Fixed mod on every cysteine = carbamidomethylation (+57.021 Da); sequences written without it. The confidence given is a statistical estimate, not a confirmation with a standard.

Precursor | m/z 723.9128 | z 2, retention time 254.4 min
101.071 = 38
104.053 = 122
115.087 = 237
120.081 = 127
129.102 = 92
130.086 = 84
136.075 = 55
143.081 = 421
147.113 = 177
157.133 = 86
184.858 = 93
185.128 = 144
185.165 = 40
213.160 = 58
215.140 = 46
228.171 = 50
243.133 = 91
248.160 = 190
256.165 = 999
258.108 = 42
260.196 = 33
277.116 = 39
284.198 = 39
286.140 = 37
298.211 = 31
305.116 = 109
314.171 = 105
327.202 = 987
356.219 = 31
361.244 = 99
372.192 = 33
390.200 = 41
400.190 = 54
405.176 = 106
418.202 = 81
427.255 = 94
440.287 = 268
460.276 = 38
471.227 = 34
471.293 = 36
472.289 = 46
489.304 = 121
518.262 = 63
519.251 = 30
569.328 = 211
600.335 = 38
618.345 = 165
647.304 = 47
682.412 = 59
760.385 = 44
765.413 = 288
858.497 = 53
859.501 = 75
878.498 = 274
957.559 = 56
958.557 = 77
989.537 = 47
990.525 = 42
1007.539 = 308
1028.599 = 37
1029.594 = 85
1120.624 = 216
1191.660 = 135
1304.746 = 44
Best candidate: [Carbamyl]-VLALELFEQITK
Estimated confidence: 0.99
Next best: nothing close
Modifications: carbamylation on the N-terminus
Error: -1.3 ppm
Explained intensity: 83%
Backbone bonds with an ion: 11 of 11
Source protein: Interferon-induced, double-stranded RNA-activated protein kinase (EIF2AK2, P19525)
Precursor neutral mass: 1445.811 Da
Peak identities: imm(Q) 101.071, a1 115.087, imm(F) 120.081, y1-H2O 129.102, y1-NH3 130.086, b1 143.081, y1 147.113, internal LA-CO 157.133, internal LA 185.128, internal IT 215.140, a2 228.171, internal LE 243.133, y2 248.160, b2 256.165, internal EQ 258.108, internal FE 277.116, internal LAL 298.211, internal ALE 314.171, b3 327.202, internal LEL 356.219, y3 361.244, internal ELF-H2O 372.192, internal ELF 390.200, internal FEQ 405.176, internal LALE 427.255, b4 440.287, y4-H2O 471.293, y4 489.304, internal LFEQ 518.262, b5 569.328, y5-H2O 600.335, y5 618.345, b6 682.412, y6 765.413, y7 878.498, y8-H2O 989.537, y8 1007.539, y9 1120.624, y10 1191.660, y11 1304.746

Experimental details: Sample: Homo sapiens. The sample: material: high-grade serous ovarian tumour tissue; clinical group: high-grade serous ovarian cancer. Enzyme used for proteolysis: trypsin. The fragmentation method was HCD.